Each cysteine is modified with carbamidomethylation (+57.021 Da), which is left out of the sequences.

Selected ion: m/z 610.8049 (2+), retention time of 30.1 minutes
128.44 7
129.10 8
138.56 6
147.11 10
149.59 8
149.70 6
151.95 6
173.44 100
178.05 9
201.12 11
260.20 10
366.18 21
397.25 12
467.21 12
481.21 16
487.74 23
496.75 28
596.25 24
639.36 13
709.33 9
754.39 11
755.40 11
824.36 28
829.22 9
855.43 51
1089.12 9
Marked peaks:
- 147.11: y1
- 260.20: y2
- 397.25: y3
- 639.36: y5
- 754.39: y6
- 855.43: y7
- 496.75: y8^2
- 366.18: b3
- 824.36: b7
- 481.21: b8^2
- 129.10: y1-18
- 487.74: y8-18^2
- 201.12: a2
Best hit: DLHTDNQHLK (0.99)
Formula: C51H81N17O18
Error: +0.6 ppm
Bonds covered: 7 of 9
From protein: CDK5 regulatory subunit-associated protein 2 (Cdk5rap2, Q8K389)
Taxon: Mus musculus
Observed mass: 1219.595 Da
Order taken from the database: D1-L2, N6-Q7

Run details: The biological source of the sample is Mus musculus. Immunoprecipitation of SLX/SLXL1 from mouse testis lysate followed by mass spectrometry. Testes from wild type, Slx knockout, Slxl1 knockout and double knockout males were compared to identify interacting proteins. Conditions of this sample: material: testis lysate; treatment: SLX/SLXL1 antibody immunoprecipitation. Digestion protease: trypsin. Ions fragmented via HCD.